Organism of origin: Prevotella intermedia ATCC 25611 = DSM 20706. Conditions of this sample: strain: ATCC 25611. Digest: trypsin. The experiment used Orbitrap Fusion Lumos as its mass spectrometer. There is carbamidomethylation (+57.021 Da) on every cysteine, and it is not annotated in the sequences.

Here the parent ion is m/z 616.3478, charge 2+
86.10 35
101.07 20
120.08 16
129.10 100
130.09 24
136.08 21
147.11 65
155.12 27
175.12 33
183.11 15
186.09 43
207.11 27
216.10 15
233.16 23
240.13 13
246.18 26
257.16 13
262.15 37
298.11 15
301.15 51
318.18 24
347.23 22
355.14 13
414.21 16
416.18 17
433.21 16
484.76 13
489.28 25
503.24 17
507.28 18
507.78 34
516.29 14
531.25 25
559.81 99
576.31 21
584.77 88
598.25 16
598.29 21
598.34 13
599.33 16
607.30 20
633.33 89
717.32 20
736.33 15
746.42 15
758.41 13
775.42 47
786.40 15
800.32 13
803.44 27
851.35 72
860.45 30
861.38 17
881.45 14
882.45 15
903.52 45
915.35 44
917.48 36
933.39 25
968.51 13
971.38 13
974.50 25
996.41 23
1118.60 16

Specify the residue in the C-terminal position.
Lysine, K.

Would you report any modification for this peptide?
No modification to report.

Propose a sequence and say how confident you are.
ISQKDDVVTVK, very high, 99%

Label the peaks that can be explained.
y1+ +K (147.11); y2+ +V (246.18); y3+ +T (347.23); y7+ (775.42); y8+ +K (903.52); y9++ +Q (516.29); y10+ +S (1118.60); y10++ (559.81); b7+ (786.40); y1-H2O+ (129.10); y1-NH3+ (130.09); y9-H2O++ (507.28); y9-NH3++ (507.78); b2-H2O+ (183.11); b9-H2O+ (968.51); b9-H2O++ (484.76); a7+ (758.41); imm. L/I (86.10); imm. Q (101.07)

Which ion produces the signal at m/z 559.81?
The signal at m/z 559.81 is annotated y10++: the last 10 residues (SQKDDVVTVK), charge 2+.

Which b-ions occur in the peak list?
b7.

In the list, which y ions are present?
y1, y2, y3, y7, y8, y9 and y10.